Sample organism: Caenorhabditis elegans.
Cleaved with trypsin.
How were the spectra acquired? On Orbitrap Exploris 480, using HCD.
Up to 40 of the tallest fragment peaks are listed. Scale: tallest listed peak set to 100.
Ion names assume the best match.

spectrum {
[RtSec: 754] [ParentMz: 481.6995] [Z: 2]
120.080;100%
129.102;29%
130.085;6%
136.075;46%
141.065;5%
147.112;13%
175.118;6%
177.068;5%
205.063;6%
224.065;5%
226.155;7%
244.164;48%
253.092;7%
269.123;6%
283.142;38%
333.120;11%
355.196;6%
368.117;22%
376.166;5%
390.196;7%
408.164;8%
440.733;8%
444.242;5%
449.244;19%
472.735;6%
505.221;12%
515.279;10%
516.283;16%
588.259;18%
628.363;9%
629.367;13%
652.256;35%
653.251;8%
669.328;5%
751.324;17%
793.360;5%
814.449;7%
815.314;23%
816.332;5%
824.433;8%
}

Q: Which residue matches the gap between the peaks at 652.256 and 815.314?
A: Gap 163.058: tyrosine (Y), residue mass 163.063.

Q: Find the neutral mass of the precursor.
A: The neutral mass is 961.384 Da, from (m/z − 1.00728) × 2.

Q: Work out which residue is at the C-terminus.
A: It is lysine (K).

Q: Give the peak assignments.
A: 120.080 is immonium F; 136.075 is immonium Y; 283.142 is a2; 652.256 is y5; 129.102 is y1-18; 815.314 is y6; 588.259 is y5-64; 751.324 is y6-64; 147.112 is y1; 505.221 is y4; 408.164 is y6^2+; 390.196 is y3; 130.085 is y1-17; 376.166 is y6-64^2+

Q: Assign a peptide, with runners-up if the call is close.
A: FYM[+15.9949]DNEK (confidence 99%)

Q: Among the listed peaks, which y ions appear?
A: y1, y3, y4, y5 and y6.

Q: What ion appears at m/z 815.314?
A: You are looking at y6 at m/z 815.314, which corresponds to the last 6 residues (YMDNEK), charge 1+.

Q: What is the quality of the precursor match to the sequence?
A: A theoretical m/z of 481.6998 puts the error at -0.7 ppm.

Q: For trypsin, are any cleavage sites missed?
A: Count: 0.